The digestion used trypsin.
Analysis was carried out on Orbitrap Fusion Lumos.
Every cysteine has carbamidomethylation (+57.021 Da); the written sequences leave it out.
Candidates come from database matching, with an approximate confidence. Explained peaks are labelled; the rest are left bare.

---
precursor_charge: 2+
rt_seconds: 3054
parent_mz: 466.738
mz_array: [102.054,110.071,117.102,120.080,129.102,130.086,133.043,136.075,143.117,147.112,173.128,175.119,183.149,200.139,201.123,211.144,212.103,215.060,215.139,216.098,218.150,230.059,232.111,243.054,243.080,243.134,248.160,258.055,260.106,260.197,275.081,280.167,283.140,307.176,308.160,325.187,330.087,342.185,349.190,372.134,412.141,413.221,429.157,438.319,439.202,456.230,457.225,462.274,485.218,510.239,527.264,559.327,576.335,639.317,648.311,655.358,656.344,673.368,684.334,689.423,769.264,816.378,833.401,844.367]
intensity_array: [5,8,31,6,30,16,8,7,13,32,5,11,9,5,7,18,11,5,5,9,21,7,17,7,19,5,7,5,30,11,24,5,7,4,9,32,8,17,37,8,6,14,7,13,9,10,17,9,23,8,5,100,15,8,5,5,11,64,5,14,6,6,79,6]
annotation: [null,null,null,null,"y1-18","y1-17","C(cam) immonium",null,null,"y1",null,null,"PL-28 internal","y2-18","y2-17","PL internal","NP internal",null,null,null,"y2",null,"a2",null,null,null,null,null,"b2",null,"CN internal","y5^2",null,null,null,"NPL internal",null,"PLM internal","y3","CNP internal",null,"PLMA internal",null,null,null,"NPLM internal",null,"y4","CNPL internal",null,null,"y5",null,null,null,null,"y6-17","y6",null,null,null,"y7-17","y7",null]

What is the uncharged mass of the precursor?
Neutral mass: 931.461 Da; formula: (m/z − 1.00728) × 2.

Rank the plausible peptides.
VCNPLMAK 99%

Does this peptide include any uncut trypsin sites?
No, none.

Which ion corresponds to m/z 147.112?
m/z 147.112 = y1; the last residue (K), charge 1+.